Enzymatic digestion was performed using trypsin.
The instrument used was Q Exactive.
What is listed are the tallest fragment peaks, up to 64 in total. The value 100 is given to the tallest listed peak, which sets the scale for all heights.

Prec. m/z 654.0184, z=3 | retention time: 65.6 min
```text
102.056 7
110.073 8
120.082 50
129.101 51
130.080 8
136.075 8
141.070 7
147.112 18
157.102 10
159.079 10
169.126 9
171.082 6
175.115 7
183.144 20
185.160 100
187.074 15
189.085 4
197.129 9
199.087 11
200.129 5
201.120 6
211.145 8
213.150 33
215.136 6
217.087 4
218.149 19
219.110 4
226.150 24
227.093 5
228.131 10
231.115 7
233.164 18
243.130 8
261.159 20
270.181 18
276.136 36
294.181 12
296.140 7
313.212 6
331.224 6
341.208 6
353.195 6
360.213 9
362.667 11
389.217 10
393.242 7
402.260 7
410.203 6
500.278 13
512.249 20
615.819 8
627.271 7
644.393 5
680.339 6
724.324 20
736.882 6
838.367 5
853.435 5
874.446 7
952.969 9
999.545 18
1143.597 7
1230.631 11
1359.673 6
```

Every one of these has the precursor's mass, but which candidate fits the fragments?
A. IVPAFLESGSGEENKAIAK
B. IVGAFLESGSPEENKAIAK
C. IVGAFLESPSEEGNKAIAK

B fits best. Per candidate, the matched b and y ions number 3 for A, 12 for B and 10 for C.

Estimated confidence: very strong, 99%
Fragment annotation: 120.082 F immonium, 129.101 y1-H2O, 147.112 y1, 218.149 y2, 270.181 b3, 276.136 internal GAF, 389.217 internal GAFL, 500.278 y9 2+, 615.819 y12 2+, 680.339 y13 2+, 736.882 y14 2+, 874.446 y17 2+, 999.545 y9, 1143.597 y11, 1230.631 y12, 1359.673 y13